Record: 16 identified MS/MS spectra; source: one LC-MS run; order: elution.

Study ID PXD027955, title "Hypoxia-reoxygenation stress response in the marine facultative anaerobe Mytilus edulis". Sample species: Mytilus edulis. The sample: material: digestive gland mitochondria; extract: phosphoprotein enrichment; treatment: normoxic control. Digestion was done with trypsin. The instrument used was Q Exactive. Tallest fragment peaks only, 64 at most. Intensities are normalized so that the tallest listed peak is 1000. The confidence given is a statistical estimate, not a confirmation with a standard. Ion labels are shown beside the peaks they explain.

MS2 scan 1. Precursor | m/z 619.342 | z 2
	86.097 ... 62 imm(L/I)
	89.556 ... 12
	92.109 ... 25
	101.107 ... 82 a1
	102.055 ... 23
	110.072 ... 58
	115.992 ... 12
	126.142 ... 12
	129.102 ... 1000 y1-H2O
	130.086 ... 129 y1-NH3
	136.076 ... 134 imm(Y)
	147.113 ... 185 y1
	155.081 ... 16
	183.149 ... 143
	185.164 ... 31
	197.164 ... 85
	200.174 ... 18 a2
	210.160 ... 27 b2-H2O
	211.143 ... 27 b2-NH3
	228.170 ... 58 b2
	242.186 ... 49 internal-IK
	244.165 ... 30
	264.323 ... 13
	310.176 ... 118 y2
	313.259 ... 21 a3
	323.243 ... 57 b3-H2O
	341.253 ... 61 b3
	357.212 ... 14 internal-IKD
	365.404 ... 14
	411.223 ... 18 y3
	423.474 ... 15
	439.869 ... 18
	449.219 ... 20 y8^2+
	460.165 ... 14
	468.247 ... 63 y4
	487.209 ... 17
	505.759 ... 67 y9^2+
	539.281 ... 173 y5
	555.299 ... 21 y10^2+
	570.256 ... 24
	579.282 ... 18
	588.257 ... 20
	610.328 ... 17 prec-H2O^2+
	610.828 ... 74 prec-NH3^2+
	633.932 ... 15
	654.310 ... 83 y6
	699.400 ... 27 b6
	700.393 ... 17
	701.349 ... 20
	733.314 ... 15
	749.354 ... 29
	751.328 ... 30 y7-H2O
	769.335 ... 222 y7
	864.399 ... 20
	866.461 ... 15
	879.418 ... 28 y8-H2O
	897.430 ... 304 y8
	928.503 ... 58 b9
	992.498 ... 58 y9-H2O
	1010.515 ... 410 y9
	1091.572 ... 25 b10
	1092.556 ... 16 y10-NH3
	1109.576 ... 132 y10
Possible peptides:
* KVIKDDAGTYK (0.99)
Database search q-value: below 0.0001 | Precursor neutral mass: 1236.669 Da

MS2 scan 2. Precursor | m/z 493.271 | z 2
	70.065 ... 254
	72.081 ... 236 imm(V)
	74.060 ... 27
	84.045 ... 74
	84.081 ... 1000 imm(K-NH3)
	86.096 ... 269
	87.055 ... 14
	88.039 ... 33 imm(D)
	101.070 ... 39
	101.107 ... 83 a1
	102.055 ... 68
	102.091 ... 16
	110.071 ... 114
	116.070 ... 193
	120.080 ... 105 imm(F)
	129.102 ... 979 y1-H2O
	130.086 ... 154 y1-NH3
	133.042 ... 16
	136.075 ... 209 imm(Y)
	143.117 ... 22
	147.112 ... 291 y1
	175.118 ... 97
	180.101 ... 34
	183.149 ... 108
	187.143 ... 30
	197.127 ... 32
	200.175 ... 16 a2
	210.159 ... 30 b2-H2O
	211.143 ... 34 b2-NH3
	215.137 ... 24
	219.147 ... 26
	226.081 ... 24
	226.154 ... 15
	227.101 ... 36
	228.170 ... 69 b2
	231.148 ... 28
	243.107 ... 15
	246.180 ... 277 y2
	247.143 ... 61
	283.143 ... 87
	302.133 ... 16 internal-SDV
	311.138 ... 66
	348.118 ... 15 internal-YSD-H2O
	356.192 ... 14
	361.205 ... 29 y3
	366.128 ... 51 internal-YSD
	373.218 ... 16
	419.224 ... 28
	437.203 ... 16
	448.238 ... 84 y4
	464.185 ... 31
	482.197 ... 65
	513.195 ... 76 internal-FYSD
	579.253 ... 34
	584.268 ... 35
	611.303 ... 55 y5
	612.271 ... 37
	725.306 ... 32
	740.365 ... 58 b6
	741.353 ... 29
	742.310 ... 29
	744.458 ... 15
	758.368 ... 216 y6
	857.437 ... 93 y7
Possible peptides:
* KVFYSDVK (0.99)
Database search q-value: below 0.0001 | Precursor neutral mass: 984.527 Da

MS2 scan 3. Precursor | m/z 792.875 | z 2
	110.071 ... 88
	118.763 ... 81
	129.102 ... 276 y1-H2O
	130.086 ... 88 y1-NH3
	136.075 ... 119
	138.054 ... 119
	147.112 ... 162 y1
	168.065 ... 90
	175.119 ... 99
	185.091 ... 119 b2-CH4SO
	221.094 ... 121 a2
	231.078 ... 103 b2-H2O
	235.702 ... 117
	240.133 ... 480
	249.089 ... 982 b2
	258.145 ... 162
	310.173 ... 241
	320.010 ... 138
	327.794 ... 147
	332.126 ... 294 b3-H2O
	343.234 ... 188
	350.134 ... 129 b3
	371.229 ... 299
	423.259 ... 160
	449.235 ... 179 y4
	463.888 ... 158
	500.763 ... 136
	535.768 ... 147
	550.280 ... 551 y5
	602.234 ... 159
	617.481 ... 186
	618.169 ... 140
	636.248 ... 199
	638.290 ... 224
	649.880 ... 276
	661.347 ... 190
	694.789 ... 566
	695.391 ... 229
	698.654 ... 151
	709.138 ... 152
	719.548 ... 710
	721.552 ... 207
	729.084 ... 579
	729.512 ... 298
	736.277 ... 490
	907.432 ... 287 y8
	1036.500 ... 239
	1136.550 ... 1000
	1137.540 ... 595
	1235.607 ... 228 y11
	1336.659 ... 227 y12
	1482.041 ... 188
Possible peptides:
* M(+15.99)TTVTQEDITSNTK (0.99)
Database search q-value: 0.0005 | Precursor neutral mass: 1583.735 Da

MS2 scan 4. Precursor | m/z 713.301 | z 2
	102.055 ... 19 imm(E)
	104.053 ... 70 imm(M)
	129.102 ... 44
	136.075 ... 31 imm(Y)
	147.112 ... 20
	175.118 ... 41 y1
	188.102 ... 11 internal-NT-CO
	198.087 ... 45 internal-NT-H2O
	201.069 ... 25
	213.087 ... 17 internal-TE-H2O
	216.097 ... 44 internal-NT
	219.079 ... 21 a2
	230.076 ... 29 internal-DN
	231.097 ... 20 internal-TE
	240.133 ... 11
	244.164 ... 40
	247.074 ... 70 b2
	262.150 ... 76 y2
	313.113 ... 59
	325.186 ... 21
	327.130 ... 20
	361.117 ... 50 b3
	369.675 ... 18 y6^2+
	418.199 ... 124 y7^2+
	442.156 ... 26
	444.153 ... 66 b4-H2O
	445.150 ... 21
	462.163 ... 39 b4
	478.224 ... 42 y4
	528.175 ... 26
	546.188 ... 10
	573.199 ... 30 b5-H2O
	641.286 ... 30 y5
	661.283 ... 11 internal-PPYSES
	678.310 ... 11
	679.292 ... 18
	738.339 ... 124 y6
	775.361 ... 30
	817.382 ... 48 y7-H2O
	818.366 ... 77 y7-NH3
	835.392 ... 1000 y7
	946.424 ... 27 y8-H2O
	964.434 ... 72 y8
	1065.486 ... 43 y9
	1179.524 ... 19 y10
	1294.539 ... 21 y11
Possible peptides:
* MDNTEPPYSESR (0.99)
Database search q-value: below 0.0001 | Precursor neutral mass: 1424.587 Da

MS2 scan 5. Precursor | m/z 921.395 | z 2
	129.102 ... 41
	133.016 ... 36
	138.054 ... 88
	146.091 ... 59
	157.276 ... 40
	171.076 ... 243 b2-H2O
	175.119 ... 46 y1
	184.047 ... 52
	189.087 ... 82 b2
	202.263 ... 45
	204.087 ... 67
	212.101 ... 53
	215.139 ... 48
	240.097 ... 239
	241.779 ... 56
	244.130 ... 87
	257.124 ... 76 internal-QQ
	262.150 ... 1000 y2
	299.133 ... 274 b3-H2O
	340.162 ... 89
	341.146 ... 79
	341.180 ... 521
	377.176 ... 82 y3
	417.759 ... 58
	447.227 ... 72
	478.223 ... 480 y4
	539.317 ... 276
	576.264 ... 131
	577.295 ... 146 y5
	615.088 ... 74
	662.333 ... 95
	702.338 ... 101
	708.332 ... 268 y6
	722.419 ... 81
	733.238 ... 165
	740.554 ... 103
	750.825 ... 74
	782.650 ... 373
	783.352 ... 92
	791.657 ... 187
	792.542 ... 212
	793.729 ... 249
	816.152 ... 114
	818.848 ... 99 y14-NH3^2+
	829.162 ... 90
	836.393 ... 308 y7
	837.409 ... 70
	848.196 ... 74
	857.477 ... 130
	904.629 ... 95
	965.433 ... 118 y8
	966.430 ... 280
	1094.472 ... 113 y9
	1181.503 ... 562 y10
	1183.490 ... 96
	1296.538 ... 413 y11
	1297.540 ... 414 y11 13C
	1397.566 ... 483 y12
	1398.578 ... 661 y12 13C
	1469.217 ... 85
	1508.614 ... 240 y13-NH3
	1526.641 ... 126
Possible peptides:
* STQQTDSEEQMVTDSR (0.99)
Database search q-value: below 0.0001 | Precursor neutral mass: 1840.775 Da

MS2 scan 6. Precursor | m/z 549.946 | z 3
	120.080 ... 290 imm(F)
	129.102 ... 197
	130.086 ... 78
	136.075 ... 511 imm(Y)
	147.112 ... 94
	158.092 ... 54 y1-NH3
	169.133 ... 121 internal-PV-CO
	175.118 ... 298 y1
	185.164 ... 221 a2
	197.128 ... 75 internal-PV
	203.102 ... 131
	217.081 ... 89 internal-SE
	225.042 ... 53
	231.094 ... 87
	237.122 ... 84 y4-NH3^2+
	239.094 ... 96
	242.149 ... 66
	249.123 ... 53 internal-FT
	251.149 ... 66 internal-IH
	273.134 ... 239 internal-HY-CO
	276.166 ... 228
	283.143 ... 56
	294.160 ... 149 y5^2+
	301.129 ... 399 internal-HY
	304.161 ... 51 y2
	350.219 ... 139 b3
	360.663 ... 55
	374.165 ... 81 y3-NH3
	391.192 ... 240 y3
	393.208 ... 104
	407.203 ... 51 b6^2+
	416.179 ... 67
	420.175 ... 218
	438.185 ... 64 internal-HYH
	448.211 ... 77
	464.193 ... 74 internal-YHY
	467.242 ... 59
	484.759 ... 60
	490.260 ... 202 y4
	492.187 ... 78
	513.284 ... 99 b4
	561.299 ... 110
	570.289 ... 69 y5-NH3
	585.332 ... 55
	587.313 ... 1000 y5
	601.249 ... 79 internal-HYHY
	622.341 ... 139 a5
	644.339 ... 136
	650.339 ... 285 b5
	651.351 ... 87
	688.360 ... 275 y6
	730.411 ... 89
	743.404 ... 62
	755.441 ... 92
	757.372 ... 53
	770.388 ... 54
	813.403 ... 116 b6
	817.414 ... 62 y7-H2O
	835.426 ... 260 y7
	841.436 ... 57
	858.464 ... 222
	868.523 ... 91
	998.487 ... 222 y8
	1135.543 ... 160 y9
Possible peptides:
* VIHYHYFTPVSER (0.99)
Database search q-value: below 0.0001 | Precursor neutral mass: 1646.816 Da

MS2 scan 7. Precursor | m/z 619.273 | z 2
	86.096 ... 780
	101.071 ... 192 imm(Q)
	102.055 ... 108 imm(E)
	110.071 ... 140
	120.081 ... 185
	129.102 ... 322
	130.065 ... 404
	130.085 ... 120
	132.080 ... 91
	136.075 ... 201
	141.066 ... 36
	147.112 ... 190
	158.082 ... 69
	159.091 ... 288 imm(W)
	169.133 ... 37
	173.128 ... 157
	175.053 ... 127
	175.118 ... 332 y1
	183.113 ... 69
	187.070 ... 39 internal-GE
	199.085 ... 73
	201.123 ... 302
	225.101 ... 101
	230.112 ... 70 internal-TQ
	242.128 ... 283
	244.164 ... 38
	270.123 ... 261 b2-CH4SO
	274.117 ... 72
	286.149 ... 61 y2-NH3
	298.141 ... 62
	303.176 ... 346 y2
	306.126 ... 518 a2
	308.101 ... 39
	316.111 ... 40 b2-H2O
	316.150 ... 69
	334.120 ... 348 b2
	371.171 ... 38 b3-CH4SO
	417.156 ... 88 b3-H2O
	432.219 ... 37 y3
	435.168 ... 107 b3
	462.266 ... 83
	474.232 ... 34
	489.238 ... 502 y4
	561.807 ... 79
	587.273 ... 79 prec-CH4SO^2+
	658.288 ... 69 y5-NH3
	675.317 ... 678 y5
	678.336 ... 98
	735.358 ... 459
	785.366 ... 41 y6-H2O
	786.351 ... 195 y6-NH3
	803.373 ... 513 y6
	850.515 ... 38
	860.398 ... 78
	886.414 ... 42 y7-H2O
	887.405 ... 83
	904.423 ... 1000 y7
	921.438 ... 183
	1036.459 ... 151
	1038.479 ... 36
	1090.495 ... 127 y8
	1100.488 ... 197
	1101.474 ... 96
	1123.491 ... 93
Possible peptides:
* M(+15.99)WTQWGEQR (0.99)
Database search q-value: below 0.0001 | Precursor neutral mass: 1236.531 Da

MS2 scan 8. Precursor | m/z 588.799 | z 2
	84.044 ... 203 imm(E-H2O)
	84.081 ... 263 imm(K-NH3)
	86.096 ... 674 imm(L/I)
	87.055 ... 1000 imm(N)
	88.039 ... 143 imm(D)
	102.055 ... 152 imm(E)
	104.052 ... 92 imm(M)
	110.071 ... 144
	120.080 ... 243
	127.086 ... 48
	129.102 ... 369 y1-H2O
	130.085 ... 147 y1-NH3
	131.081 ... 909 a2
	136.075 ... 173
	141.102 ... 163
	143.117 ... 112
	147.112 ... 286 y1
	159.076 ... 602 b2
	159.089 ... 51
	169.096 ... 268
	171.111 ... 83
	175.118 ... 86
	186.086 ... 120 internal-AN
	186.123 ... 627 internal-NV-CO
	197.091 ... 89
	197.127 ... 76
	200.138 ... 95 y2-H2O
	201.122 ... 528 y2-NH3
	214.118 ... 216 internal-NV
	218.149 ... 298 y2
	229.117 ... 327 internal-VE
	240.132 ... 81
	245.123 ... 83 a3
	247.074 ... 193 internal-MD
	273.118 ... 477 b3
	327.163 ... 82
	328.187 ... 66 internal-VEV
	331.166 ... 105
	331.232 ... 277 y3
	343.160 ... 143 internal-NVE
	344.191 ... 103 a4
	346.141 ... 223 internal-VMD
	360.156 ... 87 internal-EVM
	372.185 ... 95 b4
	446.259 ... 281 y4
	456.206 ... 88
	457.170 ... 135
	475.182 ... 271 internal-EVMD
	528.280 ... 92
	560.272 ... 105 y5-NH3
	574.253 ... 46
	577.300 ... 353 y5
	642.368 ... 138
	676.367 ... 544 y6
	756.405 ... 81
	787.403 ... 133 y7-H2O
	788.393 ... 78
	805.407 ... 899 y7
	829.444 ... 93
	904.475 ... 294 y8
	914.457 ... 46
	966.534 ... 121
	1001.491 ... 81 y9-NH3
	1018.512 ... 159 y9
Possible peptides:
* SANVEVMDIAK (0.99)
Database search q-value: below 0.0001 | Precursor neutral mass: 1175.583 Da

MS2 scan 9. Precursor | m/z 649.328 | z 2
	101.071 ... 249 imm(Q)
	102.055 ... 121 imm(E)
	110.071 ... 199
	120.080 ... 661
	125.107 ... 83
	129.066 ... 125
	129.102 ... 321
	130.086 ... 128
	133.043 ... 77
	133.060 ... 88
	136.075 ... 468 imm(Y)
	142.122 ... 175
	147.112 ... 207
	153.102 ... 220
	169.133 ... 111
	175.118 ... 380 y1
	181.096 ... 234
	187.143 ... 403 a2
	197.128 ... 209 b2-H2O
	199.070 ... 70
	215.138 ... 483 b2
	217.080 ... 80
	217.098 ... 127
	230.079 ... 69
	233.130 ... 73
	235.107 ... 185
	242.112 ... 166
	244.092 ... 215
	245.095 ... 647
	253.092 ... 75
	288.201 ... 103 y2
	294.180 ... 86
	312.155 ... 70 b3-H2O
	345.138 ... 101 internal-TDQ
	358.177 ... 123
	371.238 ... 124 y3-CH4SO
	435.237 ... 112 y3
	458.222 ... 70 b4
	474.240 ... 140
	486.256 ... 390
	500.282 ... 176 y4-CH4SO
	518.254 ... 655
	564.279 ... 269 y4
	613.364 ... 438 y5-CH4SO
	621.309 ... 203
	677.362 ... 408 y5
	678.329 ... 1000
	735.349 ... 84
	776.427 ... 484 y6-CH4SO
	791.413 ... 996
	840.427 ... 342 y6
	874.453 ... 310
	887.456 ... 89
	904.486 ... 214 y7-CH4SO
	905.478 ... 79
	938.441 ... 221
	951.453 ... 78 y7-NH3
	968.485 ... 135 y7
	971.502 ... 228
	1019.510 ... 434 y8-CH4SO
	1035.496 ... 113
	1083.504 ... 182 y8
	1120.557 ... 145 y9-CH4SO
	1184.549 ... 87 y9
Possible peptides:
* LTDQYLEM(+15.99)LR (0.99)
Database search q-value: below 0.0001 | Precursor neutral mass: 1296.641 Da

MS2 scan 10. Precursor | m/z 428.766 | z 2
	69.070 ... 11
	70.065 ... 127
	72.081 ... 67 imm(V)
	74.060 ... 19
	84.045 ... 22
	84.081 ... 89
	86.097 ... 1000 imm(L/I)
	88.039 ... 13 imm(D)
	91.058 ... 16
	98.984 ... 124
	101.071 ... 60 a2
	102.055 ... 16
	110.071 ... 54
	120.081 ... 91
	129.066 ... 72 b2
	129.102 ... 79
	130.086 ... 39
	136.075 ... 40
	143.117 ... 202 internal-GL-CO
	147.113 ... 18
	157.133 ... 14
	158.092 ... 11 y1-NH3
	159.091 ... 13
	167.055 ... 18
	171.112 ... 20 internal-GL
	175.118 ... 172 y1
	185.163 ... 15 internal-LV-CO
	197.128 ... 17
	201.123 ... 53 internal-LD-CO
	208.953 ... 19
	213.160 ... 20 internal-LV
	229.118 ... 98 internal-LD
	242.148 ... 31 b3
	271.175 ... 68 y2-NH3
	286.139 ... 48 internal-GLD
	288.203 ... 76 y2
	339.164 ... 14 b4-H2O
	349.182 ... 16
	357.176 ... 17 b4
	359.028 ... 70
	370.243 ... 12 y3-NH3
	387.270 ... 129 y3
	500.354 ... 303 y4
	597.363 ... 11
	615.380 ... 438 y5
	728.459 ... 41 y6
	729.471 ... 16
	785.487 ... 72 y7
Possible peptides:
* AGLDLVIR (0.99)
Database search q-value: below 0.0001 | Precursor neutral mass: 855.517 Da

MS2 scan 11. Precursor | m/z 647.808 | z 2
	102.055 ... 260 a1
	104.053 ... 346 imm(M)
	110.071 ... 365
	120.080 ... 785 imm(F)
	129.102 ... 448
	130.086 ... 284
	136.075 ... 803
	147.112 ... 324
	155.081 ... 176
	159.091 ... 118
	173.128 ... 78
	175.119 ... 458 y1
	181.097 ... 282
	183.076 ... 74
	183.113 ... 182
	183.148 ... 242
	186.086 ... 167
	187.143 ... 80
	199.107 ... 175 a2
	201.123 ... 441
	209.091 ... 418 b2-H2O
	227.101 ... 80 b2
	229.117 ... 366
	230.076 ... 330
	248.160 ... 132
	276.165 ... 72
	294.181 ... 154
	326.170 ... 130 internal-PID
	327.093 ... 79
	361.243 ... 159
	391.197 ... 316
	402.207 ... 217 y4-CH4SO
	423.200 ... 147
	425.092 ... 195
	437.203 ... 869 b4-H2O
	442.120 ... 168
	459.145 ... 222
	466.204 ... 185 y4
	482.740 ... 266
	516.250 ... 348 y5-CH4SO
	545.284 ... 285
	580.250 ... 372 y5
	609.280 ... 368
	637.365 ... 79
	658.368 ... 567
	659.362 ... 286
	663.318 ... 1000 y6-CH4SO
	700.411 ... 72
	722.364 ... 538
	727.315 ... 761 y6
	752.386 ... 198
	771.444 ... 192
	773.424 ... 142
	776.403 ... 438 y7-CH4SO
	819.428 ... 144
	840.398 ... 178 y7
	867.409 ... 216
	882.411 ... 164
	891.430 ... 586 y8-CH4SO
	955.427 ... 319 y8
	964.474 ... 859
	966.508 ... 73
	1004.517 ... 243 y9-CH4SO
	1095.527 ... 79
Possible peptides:
* EPIDIFNGM(+15.99)SR (0.99)
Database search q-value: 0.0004 | Precursor neutral mass: 1293.601 Da
Further peaks fit a co-eluting peptide: DNNDILWM(+15.99)TR/2 at m/z 647.30, with b2 = 230.076, y2 = 276.165, y3 = 423.200, b4 = 459.145, y4 = 609.280, y5 = 722.364

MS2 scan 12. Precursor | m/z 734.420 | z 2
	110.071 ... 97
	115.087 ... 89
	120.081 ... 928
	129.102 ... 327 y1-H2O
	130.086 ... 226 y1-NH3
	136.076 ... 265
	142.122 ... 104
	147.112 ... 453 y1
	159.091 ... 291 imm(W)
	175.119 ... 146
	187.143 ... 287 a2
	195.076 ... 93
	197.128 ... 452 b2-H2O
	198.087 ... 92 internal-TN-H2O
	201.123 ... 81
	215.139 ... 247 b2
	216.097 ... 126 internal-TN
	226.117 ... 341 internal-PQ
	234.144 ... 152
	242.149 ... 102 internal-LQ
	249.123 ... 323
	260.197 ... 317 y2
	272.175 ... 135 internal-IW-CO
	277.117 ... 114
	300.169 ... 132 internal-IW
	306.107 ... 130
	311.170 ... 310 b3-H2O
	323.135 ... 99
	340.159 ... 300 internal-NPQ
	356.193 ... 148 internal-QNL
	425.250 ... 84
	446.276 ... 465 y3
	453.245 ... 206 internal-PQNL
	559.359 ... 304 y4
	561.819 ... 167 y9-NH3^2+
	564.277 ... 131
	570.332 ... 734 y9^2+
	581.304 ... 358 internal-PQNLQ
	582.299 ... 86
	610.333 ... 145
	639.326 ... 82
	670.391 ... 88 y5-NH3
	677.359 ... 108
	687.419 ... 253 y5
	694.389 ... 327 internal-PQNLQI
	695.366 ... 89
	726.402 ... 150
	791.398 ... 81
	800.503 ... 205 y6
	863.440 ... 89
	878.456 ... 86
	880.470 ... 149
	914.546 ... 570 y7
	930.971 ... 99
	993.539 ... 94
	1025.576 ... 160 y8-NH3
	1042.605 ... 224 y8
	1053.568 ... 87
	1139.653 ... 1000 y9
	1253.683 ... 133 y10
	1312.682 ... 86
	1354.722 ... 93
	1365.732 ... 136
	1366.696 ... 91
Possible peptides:
* ITNPQNLQIWLK (0.99)
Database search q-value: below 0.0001 | Precursor neutral mass: 1466.825 Da

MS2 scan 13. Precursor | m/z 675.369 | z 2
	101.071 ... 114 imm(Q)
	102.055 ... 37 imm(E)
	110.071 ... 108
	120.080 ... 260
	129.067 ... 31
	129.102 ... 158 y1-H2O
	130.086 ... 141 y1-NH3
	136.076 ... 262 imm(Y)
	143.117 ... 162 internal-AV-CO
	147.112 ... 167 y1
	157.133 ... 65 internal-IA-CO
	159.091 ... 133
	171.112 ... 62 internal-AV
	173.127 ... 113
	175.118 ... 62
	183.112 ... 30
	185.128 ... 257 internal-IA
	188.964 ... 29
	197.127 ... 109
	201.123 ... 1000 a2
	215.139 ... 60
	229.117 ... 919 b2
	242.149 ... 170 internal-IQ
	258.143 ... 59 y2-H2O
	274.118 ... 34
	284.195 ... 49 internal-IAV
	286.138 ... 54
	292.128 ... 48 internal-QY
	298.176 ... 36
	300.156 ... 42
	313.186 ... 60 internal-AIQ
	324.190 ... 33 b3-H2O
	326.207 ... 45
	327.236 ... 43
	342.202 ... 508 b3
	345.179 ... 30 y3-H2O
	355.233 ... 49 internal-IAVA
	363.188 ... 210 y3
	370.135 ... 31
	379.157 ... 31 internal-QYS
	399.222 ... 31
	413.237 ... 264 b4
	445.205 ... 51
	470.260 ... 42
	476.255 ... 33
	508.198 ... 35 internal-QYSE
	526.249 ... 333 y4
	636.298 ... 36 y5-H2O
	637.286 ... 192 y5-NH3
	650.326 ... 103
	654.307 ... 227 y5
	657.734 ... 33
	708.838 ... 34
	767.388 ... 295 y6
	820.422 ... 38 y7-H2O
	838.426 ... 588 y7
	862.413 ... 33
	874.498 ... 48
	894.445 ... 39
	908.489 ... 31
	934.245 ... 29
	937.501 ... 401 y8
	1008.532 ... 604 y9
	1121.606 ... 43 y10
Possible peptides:
* DLIAVAIQYSEK (0.99)
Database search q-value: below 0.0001 | Precursor neutral mass: 1348.723 Da

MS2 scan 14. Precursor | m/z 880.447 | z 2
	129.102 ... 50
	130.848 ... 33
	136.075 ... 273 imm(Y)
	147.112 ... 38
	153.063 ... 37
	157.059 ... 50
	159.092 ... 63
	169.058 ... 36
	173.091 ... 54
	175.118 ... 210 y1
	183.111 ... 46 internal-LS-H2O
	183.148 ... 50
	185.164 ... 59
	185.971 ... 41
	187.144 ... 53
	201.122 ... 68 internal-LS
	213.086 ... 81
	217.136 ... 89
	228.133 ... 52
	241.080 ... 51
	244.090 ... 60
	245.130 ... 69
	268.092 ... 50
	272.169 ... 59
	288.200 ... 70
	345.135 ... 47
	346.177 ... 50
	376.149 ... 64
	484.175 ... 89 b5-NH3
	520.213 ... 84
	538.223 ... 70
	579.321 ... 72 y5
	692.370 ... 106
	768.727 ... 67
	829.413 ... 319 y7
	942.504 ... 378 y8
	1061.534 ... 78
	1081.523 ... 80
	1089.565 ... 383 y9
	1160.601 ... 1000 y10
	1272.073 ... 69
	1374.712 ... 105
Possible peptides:
* SGQNNVAFLSYFSLGR (0.90)
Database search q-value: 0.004 | Precursor neutral mass: 1758.879 Da

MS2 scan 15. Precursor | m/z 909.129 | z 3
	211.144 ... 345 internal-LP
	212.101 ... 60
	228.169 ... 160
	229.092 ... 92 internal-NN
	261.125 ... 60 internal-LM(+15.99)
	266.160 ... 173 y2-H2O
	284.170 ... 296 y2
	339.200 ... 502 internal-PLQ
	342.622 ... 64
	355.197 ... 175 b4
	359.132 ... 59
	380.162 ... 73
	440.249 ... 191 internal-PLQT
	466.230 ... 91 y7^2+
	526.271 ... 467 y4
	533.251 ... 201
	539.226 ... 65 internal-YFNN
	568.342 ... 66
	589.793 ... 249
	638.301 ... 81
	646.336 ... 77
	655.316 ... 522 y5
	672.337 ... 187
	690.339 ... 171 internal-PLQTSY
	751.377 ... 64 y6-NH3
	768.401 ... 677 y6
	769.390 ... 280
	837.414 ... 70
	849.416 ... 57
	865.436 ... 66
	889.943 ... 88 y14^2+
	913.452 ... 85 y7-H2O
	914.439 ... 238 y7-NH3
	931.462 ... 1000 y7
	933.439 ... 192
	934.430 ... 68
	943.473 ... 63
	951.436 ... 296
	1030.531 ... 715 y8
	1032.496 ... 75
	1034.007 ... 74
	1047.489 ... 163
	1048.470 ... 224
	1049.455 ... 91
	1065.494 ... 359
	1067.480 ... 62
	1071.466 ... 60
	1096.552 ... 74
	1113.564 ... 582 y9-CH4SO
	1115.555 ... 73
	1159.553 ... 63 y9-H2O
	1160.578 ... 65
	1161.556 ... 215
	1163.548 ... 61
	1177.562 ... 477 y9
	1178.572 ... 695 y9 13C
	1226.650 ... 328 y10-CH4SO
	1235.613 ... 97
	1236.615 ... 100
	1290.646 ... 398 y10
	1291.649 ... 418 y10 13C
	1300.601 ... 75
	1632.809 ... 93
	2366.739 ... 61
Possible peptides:
* SGLPLQTSYFNNLLM(+15.99)VYLENQHK (0.90)
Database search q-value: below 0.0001 | Precursor neutral mass: 2724.365 Da

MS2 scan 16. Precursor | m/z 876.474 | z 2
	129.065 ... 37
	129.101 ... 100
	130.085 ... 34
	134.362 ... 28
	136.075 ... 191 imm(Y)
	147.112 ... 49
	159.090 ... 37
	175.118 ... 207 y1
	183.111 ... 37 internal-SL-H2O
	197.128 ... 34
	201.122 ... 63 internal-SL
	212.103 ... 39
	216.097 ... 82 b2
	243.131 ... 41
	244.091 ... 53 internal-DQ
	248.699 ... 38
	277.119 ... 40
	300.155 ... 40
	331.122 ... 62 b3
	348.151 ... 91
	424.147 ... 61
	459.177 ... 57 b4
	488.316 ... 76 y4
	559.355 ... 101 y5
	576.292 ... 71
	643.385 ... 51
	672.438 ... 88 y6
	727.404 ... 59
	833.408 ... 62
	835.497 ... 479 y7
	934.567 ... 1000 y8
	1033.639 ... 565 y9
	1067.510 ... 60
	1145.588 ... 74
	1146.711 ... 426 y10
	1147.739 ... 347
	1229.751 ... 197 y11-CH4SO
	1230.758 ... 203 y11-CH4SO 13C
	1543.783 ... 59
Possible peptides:
* TNDQM(+15.99)LVVYLASLIR (0.99)
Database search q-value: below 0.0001 | Precursor neutral mass: 1750.933 Da